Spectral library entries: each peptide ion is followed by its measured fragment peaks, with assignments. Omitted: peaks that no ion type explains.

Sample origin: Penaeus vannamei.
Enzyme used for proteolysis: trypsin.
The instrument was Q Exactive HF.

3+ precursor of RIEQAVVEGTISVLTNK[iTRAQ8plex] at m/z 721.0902
102.0554 : 15 imm E
187.1085 : 14 int. SV
201.1237 : 13 int. IS
215.1391 : 14 int. TI
229.1184 : 17 int. VE
349.2038 : 14 b6^2
398.7369 : 17 b7^2
451.3170 : 69 y1
463.2577 : 20 b8^2
491.7699 : 12 b9^2
533.2899 : 14 b10-18^2
542.2968 : 14 b10^2
565.3607 : 69 y2
589.8300 : 12 b11-18^2
598.3325 : 26 b5
633.3425 : 12 b12-18^2
666.4081 : 100 y3
697.4012 : 78 b6
779.4949 : 70 y4
796.4709 : 65 b7
878.5662 : 14 y5
925.5126 : 45 b8
965.5983 : 31 y6
982.5369 : 28 b9
1065.5699 : 51 b10-18
1083.5814 : 40 b10
1265.6858 : 31 b12-18
1382.7599 : 12 b13
Confidence: 99%